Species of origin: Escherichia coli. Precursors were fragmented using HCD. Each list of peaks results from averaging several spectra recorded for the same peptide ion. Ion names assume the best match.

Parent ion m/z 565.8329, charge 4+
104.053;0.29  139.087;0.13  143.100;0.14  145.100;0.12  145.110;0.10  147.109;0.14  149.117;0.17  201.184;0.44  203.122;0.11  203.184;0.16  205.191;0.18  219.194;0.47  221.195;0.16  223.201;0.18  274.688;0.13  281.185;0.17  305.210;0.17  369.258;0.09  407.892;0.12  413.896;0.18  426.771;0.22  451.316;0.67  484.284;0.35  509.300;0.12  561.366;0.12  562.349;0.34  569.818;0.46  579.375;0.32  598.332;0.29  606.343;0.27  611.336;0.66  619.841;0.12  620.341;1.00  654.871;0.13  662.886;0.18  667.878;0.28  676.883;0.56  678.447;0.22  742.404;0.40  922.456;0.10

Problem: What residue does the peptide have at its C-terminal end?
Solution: Lysine [K].

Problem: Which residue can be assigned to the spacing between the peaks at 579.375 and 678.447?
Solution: Here the gap is 99.072, a match for valine (V) with its residue mass of 99.068.

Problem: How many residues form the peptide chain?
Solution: 12 residues in total.

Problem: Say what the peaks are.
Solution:
620.341 → b6^2+
451.316 → y1
611.336 → b6-H2O^2+
676.883 → b7^2+
569.818 → b5^2+
742.404 → b8^2+
484.284 → b3^2+
562.349 → y2-NH3
579.375 → y2
104.053 → imm. M
667.878 → b7-H2O^2+
426.771 → b2^2+
678.447 → y3
305.210 → tag ion
561.366 → y2-H2O
369.258 → b1^2+

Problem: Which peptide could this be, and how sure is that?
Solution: (itraq8)-K(itraq8)DDGNTIMVVQK(itraq8) [0.99]

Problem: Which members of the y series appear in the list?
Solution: y1, y2 and y3.